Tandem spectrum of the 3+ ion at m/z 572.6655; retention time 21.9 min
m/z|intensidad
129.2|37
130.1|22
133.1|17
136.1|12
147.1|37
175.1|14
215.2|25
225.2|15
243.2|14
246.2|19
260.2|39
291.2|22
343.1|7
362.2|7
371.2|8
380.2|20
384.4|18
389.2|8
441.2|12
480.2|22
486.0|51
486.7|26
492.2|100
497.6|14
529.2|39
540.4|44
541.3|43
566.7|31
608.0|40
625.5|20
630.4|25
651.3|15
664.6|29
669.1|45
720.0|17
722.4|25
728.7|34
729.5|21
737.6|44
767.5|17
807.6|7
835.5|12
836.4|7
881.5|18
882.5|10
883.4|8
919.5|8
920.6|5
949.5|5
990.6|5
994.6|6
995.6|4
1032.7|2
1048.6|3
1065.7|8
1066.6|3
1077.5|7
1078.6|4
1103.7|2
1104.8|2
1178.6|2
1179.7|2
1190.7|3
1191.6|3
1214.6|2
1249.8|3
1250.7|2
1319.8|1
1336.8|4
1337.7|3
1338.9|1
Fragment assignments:
147.1 y1 +K
260.2 y2 +I
389.2 y3 +E
630.4 y5 +KL
767.5 y6 +H
384.4 y6²⁺
881.5 y7 +N
441.2 y7²⁺
994.6 y8 +I
497.6 y8²⁺
1065.7 y9 +A
1178.6 y10 +L
1249.8 y11 +A
625.5 y11²⁺
1336.8 y12 +S
669.1 y12²⁺
737.6 y13²⁺ +H
492.2 y13³⁺
243.2 b2 +LE
380.2 b3 +H
651.3 b6 +SAL
722.4 b7 +A
835.5 b8 +I
949.5 b9 +N
1214.6 b11 +HK
608.0 b11²⁺
664.6 b12²⁺ +L
129.2 y1-H2O
371.2 y3-H2O
1048.6 y9-NH3
720.0 b13-H2O²⁺
215.2 a2
225.2 b2-H2O or b4-H2O²⁺
728.7 b13²⁺ or y13-H2O²⁺
566.7 precursor-H2O³⁺
836.4 b8+i
882.5 y7+i
995.6 y8+i
1066.6 y9+i
1179.7 y10+i
1250.7 y11+i
1337.7 y12+i
Peptide matches:
  LEHSALAINHKLEIK - 0.99
Mods: none; Molecular formula: C77H130N22O22; Explained intensity: 65%; Cleavages seen: 13 of 14; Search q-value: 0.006; Source protein: CTP synthase 1 (CTPS1, P17812); Specificity: one end was not made by the enzyme; Stretches of unproven order: L1-E2

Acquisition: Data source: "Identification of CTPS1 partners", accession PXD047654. In terms of species, the sample is from Homo sapiens. Sample conditions: strain: HEK293T; material: cells; extract: GFP-Trap immunoprecipitate, on-bead tryptic digest. Digested with trypsin. Fragment spectra were generated by HCD and measured on Orbitrap Fusion. Fragments were measured at unit resolution, so match them within 0.5 m/z.